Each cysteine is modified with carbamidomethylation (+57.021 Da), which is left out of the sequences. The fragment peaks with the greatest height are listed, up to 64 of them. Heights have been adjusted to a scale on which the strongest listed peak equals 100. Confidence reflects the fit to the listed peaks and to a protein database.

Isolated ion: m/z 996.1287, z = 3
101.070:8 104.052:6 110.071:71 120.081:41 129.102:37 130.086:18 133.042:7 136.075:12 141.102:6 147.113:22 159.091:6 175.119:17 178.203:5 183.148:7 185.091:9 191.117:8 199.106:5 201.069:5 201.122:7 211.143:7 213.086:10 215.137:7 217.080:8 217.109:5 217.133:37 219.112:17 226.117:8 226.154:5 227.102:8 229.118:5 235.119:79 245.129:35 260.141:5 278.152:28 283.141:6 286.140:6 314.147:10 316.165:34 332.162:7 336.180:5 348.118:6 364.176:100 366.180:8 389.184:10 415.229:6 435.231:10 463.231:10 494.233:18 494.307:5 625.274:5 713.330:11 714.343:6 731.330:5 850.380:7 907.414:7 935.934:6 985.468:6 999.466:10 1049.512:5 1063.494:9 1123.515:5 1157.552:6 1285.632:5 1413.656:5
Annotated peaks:
m/z 147.113: y1 +K
m/z 278.152: y2 +M
m/z 494.233: y4 +SE
m/z 625.274: y5 +M
m/z 850.380: y14²⁺
m/z 235.119: b2 +HP
m/z 731.330: b6
m/z 129.102: y1-H2O
m/z 130.086: y1-NH3
m/z 260.141: y2-H2O
m/z 389.184: y3-H2O
m/z 217.109: b2-H2O
m/z 364.176: b3-H2O
m/z 713.330: b6-H2O
m/z 907.414: b16-NH3²⁺
m/z 935.934: b17-NH3²⁺
m/z 999.466: b18-H2O²⁺
m/z 1063.494: b19-H2O²⁺
m/z 191.117: int. FA-CO
m/z 217.080: int. SE
m/z 217.133: int. PF-CO
m/z 219.112: int. FA
m/z 226.117: int. AGP
m/z 245.129: int. PF
m/z 314.147: int. GQQ
m/z 316.165: int. PFA
m/z 332.162: int. PFS
m/z 366.180: int. FAF
m/z 463.231: int. PFAF
m/z 101.070: imm Q
m/z 104.052: imm M
m/z 110.071: imm H
m/z 120.081: imm F
m/z 133.042: imm C(cam)
Leading candidate: HPFAFMPFSAGPRNCIGQQFAMSEMK
Conf.: 90%
Lower-ranked matches: -
PTMs: only the fixed ones | Mass error: +3.2 ppm

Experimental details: Experimental condition: run type: standard. Ions fragmented via HCD. The peptides are synthetic standards.